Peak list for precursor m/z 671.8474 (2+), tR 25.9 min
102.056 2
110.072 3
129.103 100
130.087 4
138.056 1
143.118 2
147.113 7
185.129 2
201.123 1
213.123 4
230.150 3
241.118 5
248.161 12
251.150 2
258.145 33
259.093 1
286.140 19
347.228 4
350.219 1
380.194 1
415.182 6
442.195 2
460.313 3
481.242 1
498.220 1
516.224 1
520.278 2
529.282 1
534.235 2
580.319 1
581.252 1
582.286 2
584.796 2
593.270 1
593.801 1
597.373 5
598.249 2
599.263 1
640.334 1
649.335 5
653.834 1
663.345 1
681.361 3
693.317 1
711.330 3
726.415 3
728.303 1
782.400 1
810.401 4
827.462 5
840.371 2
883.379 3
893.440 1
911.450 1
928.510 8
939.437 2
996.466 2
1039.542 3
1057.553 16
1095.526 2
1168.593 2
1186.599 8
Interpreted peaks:
a1: 129.103
a2: 258.145
b2: 286.140
y9: 1057.553
y2: 248.161
y10: 1186.599
y8: 928.510
y1: 147.113
b3: 415.182
y7: 827.462
y5: 597.373
y3: 347.228
y1-NH3: 130.087
y9-H2O: 1039.542
y4: 460.313
immonium H: 110.072
y6: 726.415
b7: 883.379
y2-H2O: 230.150
y10-H2O++: 584.796
y10-H2O: 1168.593
b9: 1095.526
b8: 996.466
y9-H2O++: 520.278
b7++: 442.195
HL internal: 251.150
immonium E: 102.056
y10++: 593.801
b5-H2O: 599.263
b6-H2O: 728.303
TEHL internal: 481.242
y9++: 529.282
EE internal: 259.093
VT internal: 201.123
EHL internal: 380.194
b4-H2O: 498.220
HLV internal: 350.219
Leading candidate: [+57.0215]-VEETTEHLVTK
Estimated probability: 0.75
Precursor neutral mass: 1341.680 Da

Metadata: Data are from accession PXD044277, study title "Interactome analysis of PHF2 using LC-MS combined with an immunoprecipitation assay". Organism(s): Homo sapiens. Sample conditions: strain: HepG2; material: cells; genotype: overexpression of Flag/SBP-tagged PHF2; extract: anti-Flag affinity pull-down; treatment: bait: Flag/SBP-PHF2. The protease used was trypsin. The mass spectrometer used was Q Exactive, with HCD as the fragmentation method.